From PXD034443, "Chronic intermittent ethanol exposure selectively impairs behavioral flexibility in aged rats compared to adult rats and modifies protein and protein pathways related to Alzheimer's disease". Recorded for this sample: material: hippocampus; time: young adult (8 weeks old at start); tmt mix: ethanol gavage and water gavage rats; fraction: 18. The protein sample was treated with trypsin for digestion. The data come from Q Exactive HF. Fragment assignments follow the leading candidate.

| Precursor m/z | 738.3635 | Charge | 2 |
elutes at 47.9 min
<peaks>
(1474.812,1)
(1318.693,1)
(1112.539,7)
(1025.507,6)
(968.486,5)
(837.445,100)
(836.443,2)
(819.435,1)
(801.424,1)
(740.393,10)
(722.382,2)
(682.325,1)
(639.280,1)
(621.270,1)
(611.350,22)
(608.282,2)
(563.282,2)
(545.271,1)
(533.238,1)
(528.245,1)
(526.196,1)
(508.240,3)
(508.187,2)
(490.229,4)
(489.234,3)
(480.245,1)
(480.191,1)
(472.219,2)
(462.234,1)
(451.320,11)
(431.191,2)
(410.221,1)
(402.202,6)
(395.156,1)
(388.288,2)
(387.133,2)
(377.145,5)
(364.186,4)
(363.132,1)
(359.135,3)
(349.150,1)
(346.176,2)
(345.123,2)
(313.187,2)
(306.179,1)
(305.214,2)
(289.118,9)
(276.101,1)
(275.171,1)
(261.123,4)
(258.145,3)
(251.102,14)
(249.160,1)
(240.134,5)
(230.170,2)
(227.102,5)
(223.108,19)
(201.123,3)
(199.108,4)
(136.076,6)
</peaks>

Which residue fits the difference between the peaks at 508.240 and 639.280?
Measured gap 131.040 versus residue mass 131.040: a match to methionine (M).

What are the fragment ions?
136.076 = imm(Y) | 199.108 = internal PE-CO | 201.123 = internal LS | 223.108 = a2+ | 227.102 = internal PE | 240.134 = internal LSG-H2O | 251.102 = b2+ | 258.145 = internal LSG | 276.101 = internal SGM | 305.214 = cleaved tag | 346.176 = b3-H2O+ | 364.186 = b3+ | 387.133 = internal PEC(cam) | 451.320 = y1+ | 480.245 = a5+ | 490.229 = b5-H2O+ | 508.240 = b5+ | 611.350 = y2+ | 621.270 = b6-H2O+ | 639.280 = b6+ | 722.382 = y3-H2O+ | 740.393 = y3+ | 819.435 = y4-H2O+ | 837.445 = y4+ | 968.486 = y5+ | 1025.507 = y6+ | 1112.539 = y7+

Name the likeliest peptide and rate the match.
SYLSGMPEC(cam)K(tmtpro)
Estimated probability: 99%